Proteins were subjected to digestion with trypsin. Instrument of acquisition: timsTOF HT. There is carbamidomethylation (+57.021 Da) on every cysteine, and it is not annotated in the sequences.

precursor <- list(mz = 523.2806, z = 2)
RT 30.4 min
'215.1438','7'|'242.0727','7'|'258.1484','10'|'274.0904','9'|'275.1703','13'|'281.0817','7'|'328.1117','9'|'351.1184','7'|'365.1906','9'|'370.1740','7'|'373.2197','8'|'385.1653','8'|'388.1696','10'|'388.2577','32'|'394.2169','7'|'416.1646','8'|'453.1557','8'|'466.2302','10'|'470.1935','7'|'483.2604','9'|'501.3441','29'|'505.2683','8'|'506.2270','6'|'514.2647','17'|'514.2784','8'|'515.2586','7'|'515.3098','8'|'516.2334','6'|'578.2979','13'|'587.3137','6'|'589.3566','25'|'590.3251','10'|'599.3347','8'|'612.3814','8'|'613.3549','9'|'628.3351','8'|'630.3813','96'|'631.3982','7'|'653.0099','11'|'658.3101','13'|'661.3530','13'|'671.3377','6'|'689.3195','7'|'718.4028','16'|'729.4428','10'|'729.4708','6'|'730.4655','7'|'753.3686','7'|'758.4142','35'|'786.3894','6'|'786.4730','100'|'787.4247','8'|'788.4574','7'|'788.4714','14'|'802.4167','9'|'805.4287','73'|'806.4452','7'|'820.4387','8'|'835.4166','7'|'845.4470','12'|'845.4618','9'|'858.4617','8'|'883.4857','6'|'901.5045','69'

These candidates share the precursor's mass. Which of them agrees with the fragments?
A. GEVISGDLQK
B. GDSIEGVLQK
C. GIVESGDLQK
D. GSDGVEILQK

Choice D, GSDGVEILQK.

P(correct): 0.99
Labelled peaks: y7 (786.4730), y5 (630.3813), y8 (901.5045), y3 (388.2577), y4 (501.3441), y2 (275.1703), b7 (658.3101), y6 (729.4428), y2-NH3 (258.1484), y5-NH3 (613.3549), p-H2O++ (514.2784), y5-H2O (612.3814), b8-H2O (753.3686), b3-H2O (242.0727), y8-H2O (883.4857)